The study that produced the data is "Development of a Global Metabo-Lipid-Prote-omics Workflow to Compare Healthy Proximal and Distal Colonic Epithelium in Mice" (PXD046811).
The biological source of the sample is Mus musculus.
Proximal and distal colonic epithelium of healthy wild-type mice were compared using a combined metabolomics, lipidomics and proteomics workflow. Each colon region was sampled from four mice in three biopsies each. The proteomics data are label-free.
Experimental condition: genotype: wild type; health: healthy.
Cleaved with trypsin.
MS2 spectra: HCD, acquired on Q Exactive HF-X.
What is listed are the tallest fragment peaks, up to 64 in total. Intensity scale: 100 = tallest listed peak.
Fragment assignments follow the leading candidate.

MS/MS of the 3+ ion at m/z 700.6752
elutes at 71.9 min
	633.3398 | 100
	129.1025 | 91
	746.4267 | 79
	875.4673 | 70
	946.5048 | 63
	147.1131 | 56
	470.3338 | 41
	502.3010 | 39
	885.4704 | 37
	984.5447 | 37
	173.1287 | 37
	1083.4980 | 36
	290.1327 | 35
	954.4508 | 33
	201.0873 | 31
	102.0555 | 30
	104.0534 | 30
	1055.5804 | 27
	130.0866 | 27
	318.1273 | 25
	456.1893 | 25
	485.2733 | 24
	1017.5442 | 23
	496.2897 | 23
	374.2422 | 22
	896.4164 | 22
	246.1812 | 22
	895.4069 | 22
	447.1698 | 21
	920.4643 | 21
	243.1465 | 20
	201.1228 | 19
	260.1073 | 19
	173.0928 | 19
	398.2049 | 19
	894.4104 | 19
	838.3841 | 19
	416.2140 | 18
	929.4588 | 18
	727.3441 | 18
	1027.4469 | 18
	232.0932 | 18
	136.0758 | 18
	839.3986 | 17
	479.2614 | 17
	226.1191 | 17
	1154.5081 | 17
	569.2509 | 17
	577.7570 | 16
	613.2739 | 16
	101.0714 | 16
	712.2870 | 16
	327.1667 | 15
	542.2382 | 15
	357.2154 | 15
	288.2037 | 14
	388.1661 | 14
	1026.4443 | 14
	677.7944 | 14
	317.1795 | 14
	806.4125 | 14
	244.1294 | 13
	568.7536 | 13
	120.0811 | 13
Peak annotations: imm(Q) 101.0714, imm(E) 102.0555, imm(M) 104.0534, y1-H2O 129.1025, y1-NH3 130.0866, y1 147.1131, internal-EA-CO 173.0928, internal-EA 201.0873, b2-NH3 226.1191, b2 243.1465, y2 246.1812, internal-MQ 260.1073, y3-NH3 357.2154, y3 374.2422, internal-MQQ 388.1661, b5-NH3 479.2614, y4-NH3 485.2733, b5 496.2897, y4 502.3010, b11^2 542.2382, b12-H2O^2 568.7536, b12-NH3^2 569.2509, b12^2 577.7570, b13^2 613.2739, y5 633.3398, b14^2 677.7944, y6 746.4267, b9 839.3986, y7 875.4673, y8 946.5048, y9 1017.5442, b12 1154.5081
ID: KNPGVGNGDDEAAELMQQVK
Chance of being right: 0.99
Chemical formula: C86H142N26O33S | Calculated monoisotopic mass: 2098.9953 Da | Backbone bonds with an ion: 12 of 19 | Protein: Microtubule-associated protein RP/EB family member 1 (Mapre1, Q61166) | Protein positions: 182-201 | Protein's organism: Mus musculus | Observed mass: 2099.004 Da | Residues whose order the peaks leave open: K1-N2, P3-V5, G6-D9, D10-E11